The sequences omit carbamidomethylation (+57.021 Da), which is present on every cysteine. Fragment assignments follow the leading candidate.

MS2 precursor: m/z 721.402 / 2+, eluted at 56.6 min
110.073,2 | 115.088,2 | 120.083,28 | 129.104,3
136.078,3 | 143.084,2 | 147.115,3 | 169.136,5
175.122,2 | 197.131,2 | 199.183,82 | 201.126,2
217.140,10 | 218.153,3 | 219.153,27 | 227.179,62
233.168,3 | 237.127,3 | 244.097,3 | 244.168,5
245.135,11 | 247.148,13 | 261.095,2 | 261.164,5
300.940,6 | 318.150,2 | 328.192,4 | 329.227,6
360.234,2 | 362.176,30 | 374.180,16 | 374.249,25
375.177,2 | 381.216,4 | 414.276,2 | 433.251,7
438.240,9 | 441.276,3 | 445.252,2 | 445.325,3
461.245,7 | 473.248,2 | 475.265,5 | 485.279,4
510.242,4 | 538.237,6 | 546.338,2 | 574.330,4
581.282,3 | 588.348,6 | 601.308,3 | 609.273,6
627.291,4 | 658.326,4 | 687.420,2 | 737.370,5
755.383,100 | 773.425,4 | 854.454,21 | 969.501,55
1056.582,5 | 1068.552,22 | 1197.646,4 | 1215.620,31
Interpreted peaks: y7 755.383, a2 199.183, b2 227.179, y11 1215.620, int FVD 362.176, immonium F 120.083, int FV-CO 219.153, b3 374.249, y10 1068.552, y8 854.454, int FV 247.148, y4 438.240, int FVDV 461.245, b5 588.348, int PGYGYA 609.273, int PGYGY 538.237, int IFVD 475.265, int IF 261.164, int VP-CO 169.136, y6 658.326, y3 381.216, y5 601.308, immonium Y 136.078, y1-H2O 129.104, y1 147.115, int IF-CO 233.168, y2 218.153, y2-NH3 201.126, int IFV 360.234, b6 687.420, int PGY 318.150, int VP 197.131
Peptide call: LIFVDVPGYGYAK, near certain, 99%
PTMs: none | Molecular formula: C71H104N14O18 | Calculated monoisotopic mass: 1440.7653 Da | Matched intensity: 74% | Backbone bonds with an ion: 10 of 12 | Organism: Brochothrix thermosphacta | Order taken from the database: V4-D5

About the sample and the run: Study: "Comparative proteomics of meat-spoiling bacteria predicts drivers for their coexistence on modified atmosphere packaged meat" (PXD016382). The sample: material: bacterial cells; medium: meat simulation medium; time: exponential growth phase. The protease used was trypsin. Precursors were fragmented using HCD; instrument: Q Exactive HF-X.